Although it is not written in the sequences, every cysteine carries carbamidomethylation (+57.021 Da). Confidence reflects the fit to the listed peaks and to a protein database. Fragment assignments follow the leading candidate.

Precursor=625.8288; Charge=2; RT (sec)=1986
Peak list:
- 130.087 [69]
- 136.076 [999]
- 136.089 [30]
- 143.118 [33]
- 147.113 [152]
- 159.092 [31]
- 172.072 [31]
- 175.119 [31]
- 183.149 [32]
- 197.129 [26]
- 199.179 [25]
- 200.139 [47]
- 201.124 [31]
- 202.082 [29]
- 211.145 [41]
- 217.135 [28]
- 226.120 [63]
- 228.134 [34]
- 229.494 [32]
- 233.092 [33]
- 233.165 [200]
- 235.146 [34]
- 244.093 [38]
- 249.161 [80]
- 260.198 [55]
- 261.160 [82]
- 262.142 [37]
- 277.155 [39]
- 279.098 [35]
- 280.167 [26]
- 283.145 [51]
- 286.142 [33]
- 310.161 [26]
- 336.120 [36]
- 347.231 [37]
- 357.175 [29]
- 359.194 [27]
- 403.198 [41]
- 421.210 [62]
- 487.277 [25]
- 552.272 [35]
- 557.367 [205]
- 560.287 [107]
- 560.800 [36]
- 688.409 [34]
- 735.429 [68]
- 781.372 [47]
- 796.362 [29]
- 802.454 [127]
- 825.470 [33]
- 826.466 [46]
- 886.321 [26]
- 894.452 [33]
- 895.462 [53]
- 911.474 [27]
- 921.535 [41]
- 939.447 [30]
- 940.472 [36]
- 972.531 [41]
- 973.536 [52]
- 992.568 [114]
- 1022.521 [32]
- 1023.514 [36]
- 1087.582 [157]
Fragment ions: 147.113 -> y(1) +K, 260.198 -> y(2) +L, 347.231 -> y(3) +S, 557.367 -> y(5) +PL, 688.409 -> y(6) +M, 802.454 -> y(7) +N, 1087.582 -> y(10) +N(deam)GI, 279.098 -> b(2) +YN(deam), 336.120 -> b(3) +G, 130.087 -> y(1)-NH3, 183.149 -> PL-CO internal, 200.139 -> IN-CO internal, 201.124 -> LS internal, 211.145 -> PL internal, 228.134 -> IN internal, 286.142 -> N(deam)GI internal, 136.076 -> Imm-Y
Best hit: YN(deam)GINMPLSLK - 0.95
Molecular formula: C56H91N13O17S | Precursor error: +4.3 ppm | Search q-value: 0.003

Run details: The proteins had been digested by trypsin. How were the ions fragmented? By HCD.